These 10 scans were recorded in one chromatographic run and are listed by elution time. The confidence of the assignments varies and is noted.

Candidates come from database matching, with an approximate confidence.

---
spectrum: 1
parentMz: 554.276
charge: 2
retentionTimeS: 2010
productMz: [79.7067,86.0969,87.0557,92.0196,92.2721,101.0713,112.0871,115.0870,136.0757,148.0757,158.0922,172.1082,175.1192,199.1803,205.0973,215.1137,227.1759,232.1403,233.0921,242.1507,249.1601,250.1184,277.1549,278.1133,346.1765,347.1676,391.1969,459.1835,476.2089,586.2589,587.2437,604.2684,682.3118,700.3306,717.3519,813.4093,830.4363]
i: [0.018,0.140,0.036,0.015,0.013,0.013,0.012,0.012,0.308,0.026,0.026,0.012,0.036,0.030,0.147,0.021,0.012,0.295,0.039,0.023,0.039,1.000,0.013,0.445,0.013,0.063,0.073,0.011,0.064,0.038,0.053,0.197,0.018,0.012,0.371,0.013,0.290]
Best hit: [Carbamidomethyl]-GYILQEDGR
Confidence in the match: moderate, 70%
Labelled peaks: 175.1192 -> y1; 232.1403 -> y2; 347.1676 -> y3; 476.2089 -> y4; 604.2684 -> y5; 717.3519 -> y6; 830.4363 -> y7; 278.1133 -> b2; 391.1969 -> b3; 158.0922 -> y1-NH3; 215.1137 -> y2-NH3; 459.1835 -> y4-NH3; 586.2589 -> y5-H2O; 587.2437 -> y5-NH3; 700.3306 -> y6-NH3; 813.4093 -> y7-NH3; 87.0557 -> a1; 250.1184 -> a2; 199.1803 -> internal IL-CO; 227.1759 -> internal IL; 242.1507 -> internal LQ; 249.1601 -> internal YI-CO; 277.1549 -> internal YI; 86.0969 -> immonium L/I; 101.0713 -> immonium Q; 112.0871 -> immonium R-NH3; 136.0757 -> immonium Y

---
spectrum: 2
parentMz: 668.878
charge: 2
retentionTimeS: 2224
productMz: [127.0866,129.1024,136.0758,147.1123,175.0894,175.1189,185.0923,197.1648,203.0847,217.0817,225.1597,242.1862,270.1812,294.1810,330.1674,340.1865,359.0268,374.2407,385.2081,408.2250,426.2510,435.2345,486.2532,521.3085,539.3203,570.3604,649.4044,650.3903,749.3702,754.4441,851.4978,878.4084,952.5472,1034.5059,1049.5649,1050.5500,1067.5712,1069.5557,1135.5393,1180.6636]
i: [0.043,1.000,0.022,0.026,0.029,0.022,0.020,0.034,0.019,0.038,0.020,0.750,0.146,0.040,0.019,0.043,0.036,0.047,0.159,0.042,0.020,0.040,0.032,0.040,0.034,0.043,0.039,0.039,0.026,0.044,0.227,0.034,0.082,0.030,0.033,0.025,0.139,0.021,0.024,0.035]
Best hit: [Carbamidomethyl]-VLDTPSPPVNLK
Confidence in the match: high, 85%
Molecular formula: C60H101N15O19
Labelled peaks: 147.1123 -> y1; 374.2407 -> y3; 570.3604 -> y5; 754.4441 -> y7; 851.4978 -> y8; 426.2510 -> y8^2; 952.5472 -> y9; 1067.5712 -> y10; 1180.6636 -> y11; 270.1812 -> b2; 385.2081 -> b3; 486.2532 -> b4; 650.3903 -> y6-NH3; 1049.5649 -> y10-H2O; 1050.5500 -> y10-NH3; 129.1024 -> a1; 242.1862 -> a2; 185.0923 -> internal PS; 217.0817 -> internal DT; 294.1810 -> internal PPV; 330.1674 -> internal LDT; 408.2250 -> internal PPVN; 521.3085 -> internal PPVNL

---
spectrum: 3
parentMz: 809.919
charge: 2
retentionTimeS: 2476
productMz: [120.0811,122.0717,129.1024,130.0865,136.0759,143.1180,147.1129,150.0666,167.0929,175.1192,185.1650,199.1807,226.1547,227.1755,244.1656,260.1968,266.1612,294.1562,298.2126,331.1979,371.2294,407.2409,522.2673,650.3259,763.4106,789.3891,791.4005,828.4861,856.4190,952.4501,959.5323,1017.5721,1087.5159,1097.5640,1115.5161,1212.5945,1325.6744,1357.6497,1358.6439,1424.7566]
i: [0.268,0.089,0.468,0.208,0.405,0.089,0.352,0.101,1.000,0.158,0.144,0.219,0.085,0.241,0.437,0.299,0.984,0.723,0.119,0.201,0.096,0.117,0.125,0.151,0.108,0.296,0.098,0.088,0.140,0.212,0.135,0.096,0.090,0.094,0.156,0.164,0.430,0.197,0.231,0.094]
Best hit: H[Carbamidomethyl]VIDQLSSGFFSPK
Confidence in the match: very low, 35%
Competing matches: [Carbamidomethyl]-HVIDQLSSGFFSPK, very low, 35%
Labelled peaks for the leading candidate: 147.1129 -> y1; 244.1656 -> y2; 331.1979 -> y3; 856.4190 -> y8; 1097.5640 -> y10; 1212.5945 -> y11; 1325.6744 -> y12; 294.1562 -> b2; 407.2409 -> b3; 522.2673 -> b4; 650.3259 -> b5; 763.4106 -> b6; 129.1024 -> y1-H2O; 130.0865 -> y1-NH3; 226.1547 -> y2-H2O; 1357.6497 -> b12-H2O; 1358.6439 -> b12-NH3; 167.0929 -> a1; 266.1612 -> a2; 120.0811 -> immonium F

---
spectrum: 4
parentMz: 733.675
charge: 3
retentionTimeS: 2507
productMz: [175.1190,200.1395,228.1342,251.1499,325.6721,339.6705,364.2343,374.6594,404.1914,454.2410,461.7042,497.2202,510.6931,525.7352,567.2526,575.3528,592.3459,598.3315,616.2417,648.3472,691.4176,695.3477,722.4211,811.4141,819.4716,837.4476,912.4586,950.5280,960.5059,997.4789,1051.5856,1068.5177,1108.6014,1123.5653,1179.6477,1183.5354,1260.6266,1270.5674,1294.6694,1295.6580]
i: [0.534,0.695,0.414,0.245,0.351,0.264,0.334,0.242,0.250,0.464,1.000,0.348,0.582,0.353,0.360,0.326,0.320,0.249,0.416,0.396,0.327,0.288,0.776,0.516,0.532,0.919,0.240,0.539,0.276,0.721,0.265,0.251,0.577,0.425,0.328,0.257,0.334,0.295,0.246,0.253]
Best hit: RIS[Phospho]DSHEDAGTLDFSSLLR
Confidence in the match: moderate, 80%
Competing matches: RISDS[Phospho]HEDAGTLDFSSLLR, very low, 15%
Labelled peaks for the leading candidate: 175.1190 -> y1; 575.3528 -> y5; 722.4211 -> y6; 837.4476 -> y7; 950.5280 -> y8; 1051.5856 -> y9; 1108.6014 -> y10; 1179.6477 -> y11; 1294.6694 -> y12; 510.6931 -> b8^2; 454.2410 -> b4-H3PO4; 339.6705 -> b6-H3PO4^2; 404.1914 -> b7-H3PO4^2; 461.7042 -> b8-H3PO4^2; 497.2202 -> b9-H3PO4^2; 525.7352 -> b10-H3PO4^2; 616.2417 -> b11-H2O^2

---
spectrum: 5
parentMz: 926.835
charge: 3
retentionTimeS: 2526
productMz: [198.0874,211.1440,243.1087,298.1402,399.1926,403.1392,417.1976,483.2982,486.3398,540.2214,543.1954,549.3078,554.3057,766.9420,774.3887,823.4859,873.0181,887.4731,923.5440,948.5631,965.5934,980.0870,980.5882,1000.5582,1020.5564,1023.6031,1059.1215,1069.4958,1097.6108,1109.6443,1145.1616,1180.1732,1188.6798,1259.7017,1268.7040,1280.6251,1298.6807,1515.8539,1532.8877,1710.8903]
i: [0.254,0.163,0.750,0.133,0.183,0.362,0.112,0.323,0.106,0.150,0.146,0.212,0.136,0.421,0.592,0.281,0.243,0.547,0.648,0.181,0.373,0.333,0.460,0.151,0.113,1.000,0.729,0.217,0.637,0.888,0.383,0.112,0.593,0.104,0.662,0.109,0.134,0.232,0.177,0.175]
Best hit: [Carbamidomethyl]-GQC[Carbamidomethyl]SATASLTVLPLVEEPPREVVLR
Confidence in the match: moderate, 65%
Labelled peaks: 486.3398 -> y4; 965.5934 -> y8; 483.2982 -> y8^2; 1532.8877 -> y13; 766.9420 -> y13^2; 823.4859 -> y14^2; 873.0181 -> y15^2; 923.5440 -> y16^2; 980.0870 -> y17^2; 1023.6031 -> y18^2; 1059.1215 -> y19^2; 1109.6443 -> y20^2; 1145.1616 -> y21^2; 1188.6798 -> y22^2; 1268.7040 -> y23^2; 243.1087 -> b2; 403.1392 -> b3; 948.5631 -> y8-NH3; 1515.8539 -> y13-NH3; 1180.1732 -> y22-NH3^2; 543.1954 -> b5-H2O; 211.1440 -> internal LP; 980.5882 -> y17^2 13C

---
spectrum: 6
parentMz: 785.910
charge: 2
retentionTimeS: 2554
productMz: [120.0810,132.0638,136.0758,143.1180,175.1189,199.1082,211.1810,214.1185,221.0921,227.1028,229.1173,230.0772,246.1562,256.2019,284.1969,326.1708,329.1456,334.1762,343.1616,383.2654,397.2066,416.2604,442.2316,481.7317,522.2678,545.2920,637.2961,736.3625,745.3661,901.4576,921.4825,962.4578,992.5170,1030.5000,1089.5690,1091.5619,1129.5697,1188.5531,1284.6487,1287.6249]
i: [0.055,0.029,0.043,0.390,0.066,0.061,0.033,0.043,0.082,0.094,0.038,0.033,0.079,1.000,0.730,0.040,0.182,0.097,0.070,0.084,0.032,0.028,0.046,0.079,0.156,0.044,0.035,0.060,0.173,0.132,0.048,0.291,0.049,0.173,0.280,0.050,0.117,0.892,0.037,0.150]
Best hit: [Carbamidomethyl]-LLVPEPEVDFEAR
Confidence in the match: moderate, 65%
Labelled peaks: 175.1189 -> y1; 246.1562 -> y2; 522.2678 -> y4; 637.2961 -> y5; 736.3625 -> y6; 962.4578 -> y8; 481.7317 -> y8^2; 1188.5531 -> y10; 1287.6249 -> y11; 284.1969 -> b2; 383.2654 -> b3; 143.1180 -> a1; 256.2019 -> a2; 199.1082 -> internal PE-CO; 227.1028 -> internal PE; 229.1173 -> internal EV; 326.1708 -> internal VPE; 120.0810 -> immonium F

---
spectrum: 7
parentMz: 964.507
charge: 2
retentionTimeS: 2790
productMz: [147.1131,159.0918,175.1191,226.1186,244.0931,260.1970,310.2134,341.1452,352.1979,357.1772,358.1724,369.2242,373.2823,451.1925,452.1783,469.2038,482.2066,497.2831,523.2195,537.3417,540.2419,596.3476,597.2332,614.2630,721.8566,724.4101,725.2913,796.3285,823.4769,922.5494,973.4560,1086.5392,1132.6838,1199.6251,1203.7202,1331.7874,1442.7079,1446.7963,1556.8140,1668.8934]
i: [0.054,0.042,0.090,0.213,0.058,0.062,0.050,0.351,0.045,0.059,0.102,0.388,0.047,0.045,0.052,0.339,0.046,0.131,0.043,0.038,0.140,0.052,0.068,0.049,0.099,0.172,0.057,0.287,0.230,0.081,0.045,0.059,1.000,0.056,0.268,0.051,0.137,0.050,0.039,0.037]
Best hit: C[Pyro-carbamidomethyl]LPQDQAPLVVQVQPPR
Confidence in the match: moderate, 70%
Labelled peaks: 175.1191 -> y1; 369.2242 -> y3; 497.2831 -> y4; 596.3476 -> y5; 724.4101 -> y6; 823.4769 -> y7; 922.5494 -> y8; 1132.6838 -> y10; 1203.7202 -> y11; 1331.7874 -> y12; 1446.7963 -> y13; 482.2066 -> b4; 597.2332 -> b5; 725.2913 -> b6; 796.3285 -> b7; 352.1979 -> y3-NH3; 226.1186 -> internal PQ; 244.0931 -> internal QD; 310.2134 -> internal PLV; 341.1452 -> internal PQD; 469.2038 -> internal PQDQ; 537.3417 -> internal PLVVQ; 540.2419 -> internal PQDQA

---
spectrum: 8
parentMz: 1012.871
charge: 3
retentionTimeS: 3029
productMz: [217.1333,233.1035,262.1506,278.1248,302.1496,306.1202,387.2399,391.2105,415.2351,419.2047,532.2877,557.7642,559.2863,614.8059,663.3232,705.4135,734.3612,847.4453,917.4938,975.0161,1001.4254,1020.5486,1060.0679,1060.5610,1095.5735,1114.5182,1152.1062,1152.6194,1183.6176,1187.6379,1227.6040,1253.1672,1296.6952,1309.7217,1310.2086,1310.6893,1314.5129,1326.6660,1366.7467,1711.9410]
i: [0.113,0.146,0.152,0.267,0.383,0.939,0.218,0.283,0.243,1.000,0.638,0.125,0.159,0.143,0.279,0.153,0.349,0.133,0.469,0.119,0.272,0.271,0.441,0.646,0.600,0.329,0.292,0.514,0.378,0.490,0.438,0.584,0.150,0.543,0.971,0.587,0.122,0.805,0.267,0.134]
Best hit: [Carbamidomethyl]-VSSEQEHFLIVPFGLLYSEVTASSLVK
Confidence in the match: very low, 20%
Competing matches: VSSEQEH[Carbamidomethyl]FLIVPFGLLYSEVTASSLVK, very low, 10%
Labelled peaks for the leading candidate: 705.4135 -> y7; 1020.5486 -> y10; 1183.6176 -> y11; 1296.6952 -> y12; 1001.4254 -> b8; 1114.5182 -> b9; 557.7642 -> b9^2; 1227.6040 -> b10; 1326.6660 -> b11; 847.4453 -> y16-NH3^2; 302.1496 -> internal PFG; 415.2351 -> internal PFGL

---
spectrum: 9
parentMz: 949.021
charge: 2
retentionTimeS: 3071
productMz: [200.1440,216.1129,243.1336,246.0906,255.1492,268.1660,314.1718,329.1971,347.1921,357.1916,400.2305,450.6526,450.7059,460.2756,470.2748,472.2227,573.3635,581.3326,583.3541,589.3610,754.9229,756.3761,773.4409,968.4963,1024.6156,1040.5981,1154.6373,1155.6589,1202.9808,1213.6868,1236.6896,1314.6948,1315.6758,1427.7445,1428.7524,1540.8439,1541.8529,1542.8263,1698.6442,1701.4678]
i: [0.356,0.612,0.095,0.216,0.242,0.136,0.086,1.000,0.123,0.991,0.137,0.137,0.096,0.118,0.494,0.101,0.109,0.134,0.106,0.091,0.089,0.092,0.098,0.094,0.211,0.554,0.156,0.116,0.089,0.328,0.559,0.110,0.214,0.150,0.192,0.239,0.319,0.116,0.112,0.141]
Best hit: [Carbamidomethyl]-WLLLC[Carbamidomethyl]NPGLAELIAEK
Confidence in the match: moderate, 75%
Labelled peaks: 347.1921 -> y3; 460.2756 -> y4; 573.3635 -> y5; 773.4409 -> y7; 1040.5981 -> y10; 1154.6373 -> y11; 1427.7445 -> y13; 1540.8439 -> y14; 357.1916 -> b2; 470.2748 -> b3; 583.3541 -> b4; 216.1129 -> a1; 329.1971 -> a2; 243.1336 -> internal EL; 268.1660 -> internal PGL; 314.1718 -> internal LAE; 581.3326 -> internal PGLAEL; 1428.7524 -> y13 13C; 1541.8529 -> y14 13C

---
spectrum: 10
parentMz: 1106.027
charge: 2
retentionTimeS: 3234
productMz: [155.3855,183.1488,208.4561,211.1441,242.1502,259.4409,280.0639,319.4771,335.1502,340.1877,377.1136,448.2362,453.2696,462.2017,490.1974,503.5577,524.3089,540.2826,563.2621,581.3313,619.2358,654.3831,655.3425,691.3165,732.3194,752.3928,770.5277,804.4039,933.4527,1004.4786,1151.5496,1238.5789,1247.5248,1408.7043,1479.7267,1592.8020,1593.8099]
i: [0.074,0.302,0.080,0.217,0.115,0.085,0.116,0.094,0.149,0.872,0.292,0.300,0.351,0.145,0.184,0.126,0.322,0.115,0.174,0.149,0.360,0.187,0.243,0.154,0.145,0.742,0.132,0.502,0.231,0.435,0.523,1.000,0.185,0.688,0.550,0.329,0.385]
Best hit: C[Trioxidation]QPLELAGLSFAELQDLC[Carbamidomethyl]R
Confidence in the match: high, 85%
Molecular formula: C93H151N25O33S2
Labelled peaks: 335.1502 -> y2; 448.2362 -> y3; 563.2621 -> y4; 691.3165 -> y5; 804.4039 -> y6; 933.4527 -> y7; 1004.4786 -> y8; 1151.5496 -> y9; 1238.5789 -> y10; 1408.7043 -> y12; 1479.7267 -> y13; 1592.8020 -> y14; 280.0639 -> b2; 377.1136 -> b3; 490.1974 -> b4; 619.2358 -> b5; 732.3194 -> b6; 462.2017 -> a4; 183.1488 -> internal PL-CO; 211.1441 -> internal PL; 242.1502 -> internal LQ; 340.1877 -> internal PLE; 453.2696 -> internal PLEL; 524.3089 -> internal PLELA; 581.3313 -> internal PLELAG; 1593.8099 -> y14 13C

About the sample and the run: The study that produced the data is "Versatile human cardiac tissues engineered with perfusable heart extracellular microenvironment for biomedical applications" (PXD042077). The sample originates from Sus scrofa domesticus. The sample: material: decellularized heart extracellular matrix hydrogel. Protease used: trypsin. How were the spectra acquired? On Q Exactive HF, using HCD.